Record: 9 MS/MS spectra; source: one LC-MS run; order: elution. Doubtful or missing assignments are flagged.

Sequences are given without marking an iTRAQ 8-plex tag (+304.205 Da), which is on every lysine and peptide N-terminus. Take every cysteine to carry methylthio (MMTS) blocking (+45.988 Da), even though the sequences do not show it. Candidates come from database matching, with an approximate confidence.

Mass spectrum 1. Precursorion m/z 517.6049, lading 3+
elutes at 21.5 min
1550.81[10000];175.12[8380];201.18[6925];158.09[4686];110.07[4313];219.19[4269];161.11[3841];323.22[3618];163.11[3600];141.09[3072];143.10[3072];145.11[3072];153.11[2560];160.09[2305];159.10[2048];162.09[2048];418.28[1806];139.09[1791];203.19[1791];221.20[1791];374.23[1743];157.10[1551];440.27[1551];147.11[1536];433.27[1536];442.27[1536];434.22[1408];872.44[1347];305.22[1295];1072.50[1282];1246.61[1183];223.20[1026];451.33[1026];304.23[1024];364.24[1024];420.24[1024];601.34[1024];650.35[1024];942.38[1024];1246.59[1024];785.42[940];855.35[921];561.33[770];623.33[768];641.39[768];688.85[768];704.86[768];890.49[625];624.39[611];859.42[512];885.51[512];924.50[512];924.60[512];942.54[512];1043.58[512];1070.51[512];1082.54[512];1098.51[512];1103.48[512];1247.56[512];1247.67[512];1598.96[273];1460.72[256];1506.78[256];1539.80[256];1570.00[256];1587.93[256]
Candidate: no reliable match

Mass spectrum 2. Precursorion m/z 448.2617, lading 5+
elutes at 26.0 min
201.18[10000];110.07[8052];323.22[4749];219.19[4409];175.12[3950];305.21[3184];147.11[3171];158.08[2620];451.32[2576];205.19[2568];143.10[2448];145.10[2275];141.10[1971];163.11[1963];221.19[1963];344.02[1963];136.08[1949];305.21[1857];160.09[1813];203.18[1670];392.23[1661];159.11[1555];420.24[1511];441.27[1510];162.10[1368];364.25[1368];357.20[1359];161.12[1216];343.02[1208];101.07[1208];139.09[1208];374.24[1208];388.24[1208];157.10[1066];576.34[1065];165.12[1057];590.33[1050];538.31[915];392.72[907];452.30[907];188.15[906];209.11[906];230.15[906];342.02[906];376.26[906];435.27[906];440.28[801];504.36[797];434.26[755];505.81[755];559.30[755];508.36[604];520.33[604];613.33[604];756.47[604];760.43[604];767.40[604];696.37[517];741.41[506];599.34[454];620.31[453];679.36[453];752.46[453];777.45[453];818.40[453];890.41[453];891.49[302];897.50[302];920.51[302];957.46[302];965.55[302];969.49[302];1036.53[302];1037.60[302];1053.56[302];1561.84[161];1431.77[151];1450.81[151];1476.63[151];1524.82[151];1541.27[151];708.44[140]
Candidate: none found

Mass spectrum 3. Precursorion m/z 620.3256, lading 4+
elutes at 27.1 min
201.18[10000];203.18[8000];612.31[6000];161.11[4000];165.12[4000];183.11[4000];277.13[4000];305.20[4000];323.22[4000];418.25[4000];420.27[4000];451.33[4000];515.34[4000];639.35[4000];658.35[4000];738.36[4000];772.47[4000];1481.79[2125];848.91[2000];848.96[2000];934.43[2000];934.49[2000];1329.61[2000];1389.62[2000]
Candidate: no reliable match

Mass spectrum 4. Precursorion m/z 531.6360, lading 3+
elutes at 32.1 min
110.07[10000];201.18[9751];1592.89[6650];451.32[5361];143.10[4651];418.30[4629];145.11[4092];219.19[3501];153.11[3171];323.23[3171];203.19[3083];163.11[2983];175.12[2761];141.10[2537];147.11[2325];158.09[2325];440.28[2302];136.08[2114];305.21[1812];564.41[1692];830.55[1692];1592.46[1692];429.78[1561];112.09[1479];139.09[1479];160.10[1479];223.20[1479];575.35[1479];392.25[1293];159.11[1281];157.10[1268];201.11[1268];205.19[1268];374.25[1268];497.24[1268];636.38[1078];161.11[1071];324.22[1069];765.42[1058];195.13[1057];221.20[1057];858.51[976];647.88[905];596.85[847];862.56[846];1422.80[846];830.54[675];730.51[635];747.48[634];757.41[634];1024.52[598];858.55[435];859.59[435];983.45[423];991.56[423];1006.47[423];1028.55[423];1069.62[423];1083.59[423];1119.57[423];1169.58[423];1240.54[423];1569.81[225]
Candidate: not identified

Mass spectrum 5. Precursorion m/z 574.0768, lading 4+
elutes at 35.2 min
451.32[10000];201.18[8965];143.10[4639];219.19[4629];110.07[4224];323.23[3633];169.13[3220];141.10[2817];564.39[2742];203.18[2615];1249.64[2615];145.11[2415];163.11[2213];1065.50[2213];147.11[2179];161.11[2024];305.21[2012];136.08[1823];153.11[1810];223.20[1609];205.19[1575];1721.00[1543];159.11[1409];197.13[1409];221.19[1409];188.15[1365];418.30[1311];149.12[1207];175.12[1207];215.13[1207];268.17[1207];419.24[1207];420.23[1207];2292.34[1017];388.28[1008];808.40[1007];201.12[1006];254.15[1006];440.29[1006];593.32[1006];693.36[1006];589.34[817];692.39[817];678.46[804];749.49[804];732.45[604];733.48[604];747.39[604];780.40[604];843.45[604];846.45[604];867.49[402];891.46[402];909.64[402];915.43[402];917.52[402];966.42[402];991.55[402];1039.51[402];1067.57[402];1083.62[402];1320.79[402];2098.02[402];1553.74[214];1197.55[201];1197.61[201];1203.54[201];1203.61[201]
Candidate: NHDHQEIAVPVANLK 0.75
Interpreted peaks: {"451.32": "y1", "110.07": "imm. H", "564.39": "y2", "1249.64": "b8", "1065.50": "b6", "305.21": "whole tag", "268.17": "int. AVP", "808.40": "b4", "749.49": "y4", "732.45": "y4-NH3", "780.40": "a4"}

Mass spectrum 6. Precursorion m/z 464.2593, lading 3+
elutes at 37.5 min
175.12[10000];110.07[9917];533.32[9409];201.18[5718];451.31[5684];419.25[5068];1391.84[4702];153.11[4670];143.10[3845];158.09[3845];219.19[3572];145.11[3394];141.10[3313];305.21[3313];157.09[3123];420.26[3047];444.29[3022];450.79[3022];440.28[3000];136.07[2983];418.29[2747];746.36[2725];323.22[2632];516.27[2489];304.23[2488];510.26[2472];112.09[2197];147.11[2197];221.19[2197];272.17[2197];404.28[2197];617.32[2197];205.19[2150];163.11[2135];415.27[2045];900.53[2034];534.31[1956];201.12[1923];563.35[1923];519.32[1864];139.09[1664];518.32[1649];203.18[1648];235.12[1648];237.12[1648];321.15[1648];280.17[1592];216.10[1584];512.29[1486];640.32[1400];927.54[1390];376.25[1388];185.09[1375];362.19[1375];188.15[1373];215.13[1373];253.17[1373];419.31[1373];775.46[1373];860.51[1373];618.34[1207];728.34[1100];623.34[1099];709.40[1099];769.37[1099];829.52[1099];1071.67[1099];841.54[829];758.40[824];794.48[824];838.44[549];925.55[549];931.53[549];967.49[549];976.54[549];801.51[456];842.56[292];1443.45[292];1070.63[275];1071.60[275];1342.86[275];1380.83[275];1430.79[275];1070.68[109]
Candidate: not identified

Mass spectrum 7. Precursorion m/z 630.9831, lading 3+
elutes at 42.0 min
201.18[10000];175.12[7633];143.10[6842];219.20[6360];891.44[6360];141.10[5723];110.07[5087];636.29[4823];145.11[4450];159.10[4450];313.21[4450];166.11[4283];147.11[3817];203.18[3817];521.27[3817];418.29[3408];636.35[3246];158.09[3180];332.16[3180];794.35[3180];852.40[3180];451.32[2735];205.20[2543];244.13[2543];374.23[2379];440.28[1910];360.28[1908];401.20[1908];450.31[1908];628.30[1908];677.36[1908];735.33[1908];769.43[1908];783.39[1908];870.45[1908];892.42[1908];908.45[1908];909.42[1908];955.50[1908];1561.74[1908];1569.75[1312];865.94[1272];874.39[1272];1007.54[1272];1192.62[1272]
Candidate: not identified

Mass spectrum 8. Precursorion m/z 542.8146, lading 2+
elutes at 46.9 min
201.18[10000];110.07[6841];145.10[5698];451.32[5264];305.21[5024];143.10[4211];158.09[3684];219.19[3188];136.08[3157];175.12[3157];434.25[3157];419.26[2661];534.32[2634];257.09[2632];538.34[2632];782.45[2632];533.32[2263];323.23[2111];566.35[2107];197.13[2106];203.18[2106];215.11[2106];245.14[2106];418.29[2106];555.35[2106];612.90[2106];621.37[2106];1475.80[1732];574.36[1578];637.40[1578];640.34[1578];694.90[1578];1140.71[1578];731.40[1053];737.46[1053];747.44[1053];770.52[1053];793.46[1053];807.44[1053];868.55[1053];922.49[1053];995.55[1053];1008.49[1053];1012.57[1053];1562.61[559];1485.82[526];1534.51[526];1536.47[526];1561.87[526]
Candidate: no peptide assigned

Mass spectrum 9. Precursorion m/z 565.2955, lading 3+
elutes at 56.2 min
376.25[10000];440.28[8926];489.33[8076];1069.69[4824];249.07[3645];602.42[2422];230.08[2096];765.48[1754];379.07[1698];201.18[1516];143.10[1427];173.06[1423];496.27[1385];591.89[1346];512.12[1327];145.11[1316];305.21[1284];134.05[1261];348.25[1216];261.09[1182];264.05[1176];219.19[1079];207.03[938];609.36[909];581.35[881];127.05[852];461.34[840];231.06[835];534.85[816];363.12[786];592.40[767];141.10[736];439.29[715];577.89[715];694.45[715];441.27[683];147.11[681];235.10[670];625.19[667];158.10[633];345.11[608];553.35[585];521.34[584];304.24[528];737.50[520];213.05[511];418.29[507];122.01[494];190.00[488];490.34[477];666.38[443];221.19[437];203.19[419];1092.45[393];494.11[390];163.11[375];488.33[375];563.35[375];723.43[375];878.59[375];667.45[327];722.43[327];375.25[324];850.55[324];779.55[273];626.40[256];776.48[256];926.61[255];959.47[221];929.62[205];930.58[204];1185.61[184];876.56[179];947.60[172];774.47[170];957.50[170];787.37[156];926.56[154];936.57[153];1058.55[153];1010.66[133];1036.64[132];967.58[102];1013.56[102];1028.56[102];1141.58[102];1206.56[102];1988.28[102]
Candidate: no peptide assigned

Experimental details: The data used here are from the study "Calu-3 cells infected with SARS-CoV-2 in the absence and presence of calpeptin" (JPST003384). Sample species: Homo sapiens. Digestion enzyme: trypsin. Measured on TripleTOF 5600.